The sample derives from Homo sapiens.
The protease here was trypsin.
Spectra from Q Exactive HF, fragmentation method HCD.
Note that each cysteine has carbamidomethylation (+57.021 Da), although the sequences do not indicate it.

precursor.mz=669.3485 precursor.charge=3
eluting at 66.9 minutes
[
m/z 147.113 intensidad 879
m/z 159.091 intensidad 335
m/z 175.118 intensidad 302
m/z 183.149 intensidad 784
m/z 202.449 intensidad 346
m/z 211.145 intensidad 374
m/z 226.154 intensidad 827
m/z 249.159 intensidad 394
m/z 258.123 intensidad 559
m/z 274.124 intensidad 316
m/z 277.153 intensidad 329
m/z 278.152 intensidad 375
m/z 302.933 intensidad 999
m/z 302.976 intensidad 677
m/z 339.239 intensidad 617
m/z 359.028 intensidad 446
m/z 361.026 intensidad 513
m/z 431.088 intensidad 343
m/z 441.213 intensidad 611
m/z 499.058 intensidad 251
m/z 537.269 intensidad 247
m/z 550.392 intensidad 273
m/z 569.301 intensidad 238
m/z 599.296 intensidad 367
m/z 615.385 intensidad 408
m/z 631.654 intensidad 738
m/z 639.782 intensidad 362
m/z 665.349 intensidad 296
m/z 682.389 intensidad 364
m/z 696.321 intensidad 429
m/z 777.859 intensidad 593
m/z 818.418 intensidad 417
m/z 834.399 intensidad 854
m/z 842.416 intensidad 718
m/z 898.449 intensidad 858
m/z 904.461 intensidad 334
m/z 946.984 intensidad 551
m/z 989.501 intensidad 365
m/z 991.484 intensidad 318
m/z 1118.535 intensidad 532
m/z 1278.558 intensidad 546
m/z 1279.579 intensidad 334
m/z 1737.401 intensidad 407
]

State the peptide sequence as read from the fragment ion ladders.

Since the precursor at m/z 669.3485 has charge 3+, its neutral mass is 2005.024 Da.

y series (read from the C-terminus; start 19.018, water plus a proton):
y1 147.113: +128.095 = K
y2 278.152: +131.039 = M
y3 441.213: +163.061 = Y
y4 569.301: +128.088 = K
y5 682.389: +113.088 = L/I
y6 842.416: +160.027 = C(+57.02)
y7 989.501: +147.085 = F
y8 1118.535: +129.034 = E
y9 1278.558: +160.023 = C(+57.02)
Last y -> MH+ (whole peptide): 727.47 = a stretch that the mass alone does not identify

Start at 1.007 (a proton) and follow the b series from the N-terminus:
b2 211.145: +210.138 = a gap that may be L/I + P (this step gives no order)
b3 339.239: +128.094 = K
b5 615.385: +276.146 = a gap that may be L/I + Y (this step gives no order)

Between the cleavages of b 615.385 and y 1278.558, by the precursor mass: 113.10 = L/I

From these steps alone: [210.138 Da]K[276.146 Da]LCEFCLKYMK. I and L are not distinguished.

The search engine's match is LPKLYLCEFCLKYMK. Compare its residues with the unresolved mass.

- LP: calculated 210.137, observed 210.138
- LY: calculated 276.147, observed 276.146
Whole peptide: calculated 2005.024 Da, measured 2005.024.

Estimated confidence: 0.99
Identified fragments:
m/z 147.113: y1
m/z 278.152: y2
m/z 441.213: y3
m/z 569.301: y4
m/z 682.389: y5
m/z 842.416: y6
m/z 989.501: y7
m/z 1118.535: y8
m/z 1278.558: y9
m/z 639.782: y9 2+
m/z 696.321: y10 2+
m/z 777.859: y11 2+
m/z 834.399: y12 2+
m/z 898.449: y13 2+
m/z 599.296: y13 3+
m/z 946.984: y14 2+
m/z 631.654: y14 3+
m/z 211.145: b2
m/z 339.239: b3
m/z 615.385: b5
m/z 183.149: a2
m/z 226.154: int(PK)
m/z 249.159: int(LY-CO)
m/z 274.124: int(LC)
m/z 277.153: int(LY)